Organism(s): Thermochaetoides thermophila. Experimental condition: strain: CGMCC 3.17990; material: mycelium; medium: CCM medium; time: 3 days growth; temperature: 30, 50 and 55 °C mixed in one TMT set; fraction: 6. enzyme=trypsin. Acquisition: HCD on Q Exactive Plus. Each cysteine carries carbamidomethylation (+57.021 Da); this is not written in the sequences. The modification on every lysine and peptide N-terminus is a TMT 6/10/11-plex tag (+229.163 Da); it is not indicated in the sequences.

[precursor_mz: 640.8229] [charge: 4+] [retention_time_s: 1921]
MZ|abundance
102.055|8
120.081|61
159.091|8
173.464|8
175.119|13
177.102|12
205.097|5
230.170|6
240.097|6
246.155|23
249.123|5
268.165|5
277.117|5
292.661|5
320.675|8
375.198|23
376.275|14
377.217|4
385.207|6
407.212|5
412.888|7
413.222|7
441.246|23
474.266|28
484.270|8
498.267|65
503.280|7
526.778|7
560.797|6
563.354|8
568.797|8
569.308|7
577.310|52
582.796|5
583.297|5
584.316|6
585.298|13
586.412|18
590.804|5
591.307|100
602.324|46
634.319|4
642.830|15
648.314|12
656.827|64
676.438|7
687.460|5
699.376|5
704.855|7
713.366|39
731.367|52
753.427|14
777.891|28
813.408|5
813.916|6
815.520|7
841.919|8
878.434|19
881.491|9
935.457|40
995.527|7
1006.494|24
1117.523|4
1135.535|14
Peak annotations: b8++ 591.307, b7++ 498.267, b9++ 656.827, imm. F 120.081, y6 731.367, y5 602.324, y8 935.457, b10++ 713.366, y4 474.266, b11++ 777.891, y9 1006.494, y2 246.155, b6++ 441.246, y3 375.198, y7 878.434, y10 1135.535, b5 753.427, y5-NH3 585.298, y1 175.119, b9-NH3++ 648.314, internal GF-CO 177.102, b6 881.491, b13++ 841.919, b4++ 320.675, imm. E 102.055, imm. W 159.091, b3 503.280, b7 995.527, b10-NH3++ 704.855, y5-H2O 584.316, b12++ isotope 813.916, cleaved tag 230.170, internal FE-CO 249.123, internal FE 277.117, b12++ 813.408, b8-NH3++ isotope 583.297, y5-H2O++ 292.661, internal GF 205.097, b8-NH3++ 582.796, b5++ 377.217, y10-H2O 1117.523
Ranking:
1. AAMHLQNWMIEAGFEQVEAR - 0.99
Molecular formula: C110[13C]4H175N30[15N]O32S2; Matched intensity: 79%; Backbone bonds with an ion: 17 of 19; Measured neutral mass: 2559.262 Da; Order taken from the database: A1-M3